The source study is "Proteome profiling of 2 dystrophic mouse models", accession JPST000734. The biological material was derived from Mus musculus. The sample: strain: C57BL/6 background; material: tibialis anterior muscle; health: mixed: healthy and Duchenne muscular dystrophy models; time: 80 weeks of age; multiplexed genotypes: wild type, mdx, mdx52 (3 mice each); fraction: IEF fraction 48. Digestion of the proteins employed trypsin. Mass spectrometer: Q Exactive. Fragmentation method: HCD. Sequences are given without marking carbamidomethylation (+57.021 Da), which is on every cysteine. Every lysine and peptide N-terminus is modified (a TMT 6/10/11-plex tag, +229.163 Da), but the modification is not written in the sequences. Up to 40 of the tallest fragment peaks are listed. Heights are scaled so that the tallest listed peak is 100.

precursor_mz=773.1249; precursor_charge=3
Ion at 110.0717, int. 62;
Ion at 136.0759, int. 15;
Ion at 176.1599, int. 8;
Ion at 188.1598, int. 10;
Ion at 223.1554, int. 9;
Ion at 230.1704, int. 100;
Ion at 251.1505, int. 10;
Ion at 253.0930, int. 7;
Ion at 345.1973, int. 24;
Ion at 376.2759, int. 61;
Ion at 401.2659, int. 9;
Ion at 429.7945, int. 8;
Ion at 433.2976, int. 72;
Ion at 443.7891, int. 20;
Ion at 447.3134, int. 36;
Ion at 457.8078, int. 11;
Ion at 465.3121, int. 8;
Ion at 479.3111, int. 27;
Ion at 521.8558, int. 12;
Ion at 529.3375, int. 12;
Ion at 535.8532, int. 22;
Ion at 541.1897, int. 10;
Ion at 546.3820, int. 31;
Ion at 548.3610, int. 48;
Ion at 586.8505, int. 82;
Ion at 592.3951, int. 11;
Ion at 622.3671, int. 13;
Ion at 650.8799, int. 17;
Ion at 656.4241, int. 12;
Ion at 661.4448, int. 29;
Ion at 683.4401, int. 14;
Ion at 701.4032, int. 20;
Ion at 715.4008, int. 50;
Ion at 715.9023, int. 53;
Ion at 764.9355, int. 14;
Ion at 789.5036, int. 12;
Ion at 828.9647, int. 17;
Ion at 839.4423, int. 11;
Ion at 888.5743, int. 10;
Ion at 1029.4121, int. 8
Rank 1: DVKLE(me)DAGEVQLTAK
Conf.: fairly high
Next best: none
Formula: C94[13C]12H180N21[15N]3O32 | Bonds covered: 13 of 14 | Organism: Mus musculus | Order not shown by the fragments: V2-K3
Matched peaks: [(230.17, "intact tag"), (345.20, "b(1)"), (376.28, "y(1)"), (401.27, "b(3) 2+"), (447.31, "y(2)"), (457.81, "b(4) 2+"), (529.34, "b(5) 2+"), (548.36, "y(3)"), (586.85, "b(6) 2+"), (622.37, "b(7) 2+"), (650.88, "b(8) 2+"), (661.44, "y(4)"), (715.40, "b(9) 2+"), (715.90, "b(9) 2+ isotope"), (764.94, "b(10) 2+"), (789.50, "y(5)"), (828.96, "b(11) 2+"), (888.57, "y(6)")]